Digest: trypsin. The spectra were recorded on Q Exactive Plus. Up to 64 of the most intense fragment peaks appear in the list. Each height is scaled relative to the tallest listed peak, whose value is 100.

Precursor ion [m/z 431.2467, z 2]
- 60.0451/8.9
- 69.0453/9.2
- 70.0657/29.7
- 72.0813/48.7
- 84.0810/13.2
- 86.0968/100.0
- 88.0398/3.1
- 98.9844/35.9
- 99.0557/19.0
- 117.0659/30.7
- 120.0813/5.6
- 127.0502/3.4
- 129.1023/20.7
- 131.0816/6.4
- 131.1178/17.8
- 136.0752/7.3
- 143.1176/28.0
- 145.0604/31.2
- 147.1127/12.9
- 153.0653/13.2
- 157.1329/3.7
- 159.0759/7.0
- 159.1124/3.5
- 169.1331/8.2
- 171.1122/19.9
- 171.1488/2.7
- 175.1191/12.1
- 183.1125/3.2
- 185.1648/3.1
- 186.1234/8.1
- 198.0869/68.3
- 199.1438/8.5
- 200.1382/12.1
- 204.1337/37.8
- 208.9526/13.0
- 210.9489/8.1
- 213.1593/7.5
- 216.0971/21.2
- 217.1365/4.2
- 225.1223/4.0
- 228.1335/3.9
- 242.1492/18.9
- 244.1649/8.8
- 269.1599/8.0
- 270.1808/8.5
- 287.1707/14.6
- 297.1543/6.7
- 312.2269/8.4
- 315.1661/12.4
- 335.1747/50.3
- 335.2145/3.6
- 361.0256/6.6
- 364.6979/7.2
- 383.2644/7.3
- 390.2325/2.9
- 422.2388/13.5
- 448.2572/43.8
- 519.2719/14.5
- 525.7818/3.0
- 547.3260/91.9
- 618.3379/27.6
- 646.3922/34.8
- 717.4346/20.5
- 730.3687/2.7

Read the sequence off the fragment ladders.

Taking the precursor at m/z 431.2467 with its charge of 2+, we get a neutral mass of 860.479 Da.

y ions in order from the C-terminus, measured from water plus a proton (19.018):
y1 147.1127: +128.0949 = K
y2 204.1337: +57.0210 = G
y3 335.1747: +131.0410 = M
y4 448.2572: +113.0825 = L/I
y5 547.3260: +99.0688 = V
y6 646.3922: +99.0662 = V
y7 717.4346: +71.0424 = A
Remainder from the last y ion to MH+: 144.05 = tentatively G + S, order unknown

b ions, from the N-terminus, starting at a proton (1.007):
b2 145.0604: +144.0531 = tentatively G + S, order unknown
b3 216.0971: +71.0367 = A
b4 315.1661: +99.0690 = V

So far the sequence reads (144.0531 Da)AVVLMGK, with masses in place of the unread parts. Leu and Ile weigh the same, so both are written L.

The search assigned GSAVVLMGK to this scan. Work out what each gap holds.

144.0531 Da is GS, whose residues add up to 144.053.
Total: 860.479 Da calculated, 860.479 Da from the precursor.

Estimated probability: 0.99
Fragment matches:
- y1 +K, 147.1127
- y2 +G, 204.1337
- y3 +M, 335.1747
- y4 +L, 448.2572
- y5 +V, 547.3260
- y6 +V, 646.3922
- y7 +A, 717.4346
- b2 +GS, 145.0604
- b3 +A, 216.0971
- b4 +V, 315.1661
- y1-H2O, 129.1023
- y2-H2O, 186.1234
- b2-H2O, 127.0502
- b3-H2O, 198.0869
- b4-H2O, 297.1543
- a2, 117.0659
- a4, 287.1707
- prec-H2O++, 422.2388
- internal SA-CO, 131.0816
- internal AV-CO, 143.1176
- internal SA, 159.0759
- internal AV, 171.1122
- internal VV-CO, 171.1488
- internal VL-CO, 185.1648
- internal VV, 199.1438
- internal VL, 213.1593
- internal AVV, 270.1808
- internal VVL, 312.2269
- internal AVVL, 383.2644
- immonium S, 60.0451
- immonium V, 72.0813
- immonium K-NH3, 84.0810
- immonium L/I, 86.0968